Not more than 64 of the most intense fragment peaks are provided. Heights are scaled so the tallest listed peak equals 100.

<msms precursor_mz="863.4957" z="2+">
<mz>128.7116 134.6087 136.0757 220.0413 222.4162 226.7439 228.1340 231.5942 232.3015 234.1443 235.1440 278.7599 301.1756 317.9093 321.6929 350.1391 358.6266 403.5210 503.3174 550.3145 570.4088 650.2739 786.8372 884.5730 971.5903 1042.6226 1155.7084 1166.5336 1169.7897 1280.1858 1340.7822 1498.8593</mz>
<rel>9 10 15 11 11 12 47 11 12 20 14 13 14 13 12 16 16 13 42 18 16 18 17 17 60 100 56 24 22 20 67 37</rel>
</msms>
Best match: VQSAGQLALQQVGSVIK, fairly confident, 90%
PTMs: none
Calculated mass: 1724.9785 Da
Precursor error: -0.9 ppm
Matched intensity: 52%
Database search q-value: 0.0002
Fragment assignments: 1042.6226: y10 | 1340.7822: y13 | 971.5903: y9 | 1155.7084: y11 | 228.1340: b2 | 503.3174: y5 | 1498.8593: y15

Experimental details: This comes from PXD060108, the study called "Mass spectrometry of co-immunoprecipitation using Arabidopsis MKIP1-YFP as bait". Species: Arabidopsis thaliana. Conditions of this sample: strain: Col-0; extract: anti-YFP co-immunoprecipitate. Protein cleavage by trypsin. MS used: Q Exactive. Charge deconvolution was applied to those fragments whose charge was readable.